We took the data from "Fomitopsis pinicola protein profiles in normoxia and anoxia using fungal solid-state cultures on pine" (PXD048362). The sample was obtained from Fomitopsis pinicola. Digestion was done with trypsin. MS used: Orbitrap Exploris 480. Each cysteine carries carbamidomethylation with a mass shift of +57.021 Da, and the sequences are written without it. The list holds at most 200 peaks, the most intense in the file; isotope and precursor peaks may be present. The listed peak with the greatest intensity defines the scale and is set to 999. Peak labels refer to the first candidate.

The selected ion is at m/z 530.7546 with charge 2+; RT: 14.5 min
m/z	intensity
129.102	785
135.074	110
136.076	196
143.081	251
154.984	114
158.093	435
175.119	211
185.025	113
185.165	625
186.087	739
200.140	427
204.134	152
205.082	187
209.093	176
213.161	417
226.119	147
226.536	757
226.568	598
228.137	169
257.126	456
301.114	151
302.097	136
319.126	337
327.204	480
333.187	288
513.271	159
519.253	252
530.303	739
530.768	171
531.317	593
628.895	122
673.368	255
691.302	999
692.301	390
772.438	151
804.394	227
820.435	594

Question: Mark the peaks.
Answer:
- 175.119: y1
- 333.187: y3
- 519.253: y5
- 691.302: y7
- 804.394: y8
- 143.081: b2
- 257.126: b3
- 158.093: y1-NH3
- 302.097: internal DAD
- 692.301: y7 isotope

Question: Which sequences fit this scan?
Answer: AANIGDADSAR (0.99)

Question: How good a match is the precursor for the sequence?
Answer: We calculate m/z 530.7545, so the error is +0.1 ppm.